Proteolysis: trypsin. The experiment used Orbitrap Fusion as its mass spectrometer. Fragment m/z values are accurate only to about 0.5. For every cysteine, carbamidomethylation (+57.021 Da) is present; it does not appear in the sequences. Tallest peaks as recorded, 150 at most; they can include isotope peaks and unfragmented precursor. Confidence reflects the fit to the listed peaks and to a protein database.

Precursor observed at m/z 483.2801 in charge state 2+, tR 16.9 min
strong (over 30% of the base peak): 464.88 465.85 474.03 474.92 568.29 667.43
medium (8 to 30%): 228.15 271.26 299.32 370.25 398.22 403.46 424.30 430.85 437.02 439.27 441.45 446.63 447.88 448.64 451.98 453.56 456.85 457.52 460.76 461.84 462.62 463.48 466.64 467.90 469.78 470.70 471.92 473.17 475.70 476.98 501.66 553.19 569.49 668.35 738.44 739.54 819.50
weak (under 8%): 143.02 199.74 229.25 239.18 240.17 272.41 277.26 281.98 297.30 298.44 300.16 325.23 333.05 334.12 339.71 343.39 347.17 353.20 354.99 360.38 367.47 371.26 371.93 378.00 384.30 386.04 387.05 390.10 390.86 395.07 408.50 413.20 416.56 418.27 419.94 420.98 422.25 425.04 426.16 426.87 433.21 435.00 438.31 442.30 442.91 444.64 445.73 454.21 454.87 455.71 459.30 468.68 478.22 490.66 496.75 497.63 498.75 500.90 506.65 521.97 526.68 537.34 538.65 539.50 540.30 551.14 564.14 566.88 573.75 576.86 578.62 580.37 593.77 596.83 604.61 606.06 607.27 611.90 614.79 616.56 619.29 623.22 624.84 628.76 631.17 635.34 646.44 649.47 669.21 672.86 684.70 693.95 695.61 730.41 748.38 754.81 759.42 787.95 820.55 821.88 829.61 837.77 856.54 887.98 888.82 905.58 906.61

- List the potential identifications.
  GGLAVAHNVK (99%)

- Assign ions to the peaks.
  228.15 = b3, 271.26 = a4, 299.32 = b4, 398.22 = b5, 474.03 = precursor-H2O²⁺, 568.29 = y5, 569.49 = y5 iso1, 667.43 = y6, 668.35 = y6 iso1, 738.44 = y7, 739.54 = y7 iso1, 819.50 = b9, 820.55 = b9 iso1

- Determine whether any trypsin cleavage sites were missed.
  None.

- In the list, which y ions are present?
  y5, y6 and y7.

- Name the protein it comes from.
  Uncharacterized protein (B2M23_01690, A0AAC9QR34), residues 82 to 91; the same sequence is also encoded elsewhere (other genes: 2).